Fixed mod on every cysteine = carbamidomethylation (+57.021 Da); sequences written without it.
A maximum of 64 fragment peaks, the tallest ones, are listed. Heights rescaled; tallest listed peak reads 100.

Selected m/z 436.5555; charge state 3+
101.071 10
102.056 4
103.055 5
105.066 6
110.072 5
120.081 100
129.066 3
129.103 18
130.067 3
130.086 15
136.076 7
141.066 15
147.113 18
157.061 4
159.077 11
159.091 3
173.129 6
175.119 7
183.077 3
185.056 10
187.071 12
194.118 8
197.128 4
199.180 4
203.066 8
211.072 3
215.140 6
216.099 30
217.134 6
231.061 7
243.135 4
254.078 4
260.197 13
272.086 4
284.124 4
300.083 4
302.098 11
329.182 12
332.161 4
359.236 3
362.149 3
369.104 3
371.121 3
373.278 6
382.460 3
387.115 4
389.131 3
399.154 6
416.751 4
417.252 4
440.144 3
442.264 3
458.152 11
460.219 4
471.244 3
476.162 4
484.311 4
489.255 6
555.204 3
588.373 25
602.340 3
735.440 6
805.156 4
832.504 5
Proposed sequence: ADDSSPFSQILK - confident
Modifications: none
Formula: C57H90N14O21
Calculated mass: 1306.6405 Da
Matched intensity: 67%
Bonds covered: 9 of 11
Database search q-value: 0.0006
Precursor neutral mass: 1306.645 Da
Specificity: one end was not made by the enzyme
Order not shown by the fragments: A1-D2, S8-Q9
Annotation:
101.071 10 imm Q
102.056 4 ?
103.055 5 ?
105.066 6 ?
110.072 5 ?
120.081 100 imm F
129.066 3 ?
129.103 18 y1-H2O
130.067 3 ?
130.086 15 y1-NH3
136.076 7 ?
141.066 15 ?
147.113 18 y1
157.061 4 ?
159.077 11 a2
159.091 3 ?
173.129 6 ?
175.119 7 ?
183.077 3 ?
185.056 10 int. DS-H2O
187.071 12 b2
194.118 8 ?
197.128 4 ?
199.180 4 ?
203.066 8 int. DS
211.072 3 ?
215.140 6 ?
216.099 30 int. SQ
217.134 6 ?
231.061 7 int. DD
243.135 4 ?
254.078 4 ?
260.197 13 y2
272.086 4 ?
284.124 4 ?
300.083 4 ?
302.098 11 b3
329.182 12 int. SQI
332.161 4 int. SPF
359.236 3 ?
362.149 3 ?
369.104 3 ?
371.121 3 b4-H2O
373.278 6 y3
382.460 3 ?
387.115 4 ?
389.131 3 b4
399.154 6 ?
416.751 4 y7 2+
417.252 4 ?
440.144 3 ?
442.264 3 int. SQIL
458.152 11 b5-H2O
460.219 4 int. PFSQ
471.244 3 ?
476.162 4 b5
484.311 4 y4-NH3
489.255 6 ?
555.204 3 b6-H2O
588.373 25 y5
602.340 3 ?
735.440 6 y6
805.156 4 ?
832.504 5 ?

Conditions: The proteins underwent trypsin digestion. How were the ions fragmented? By HCD.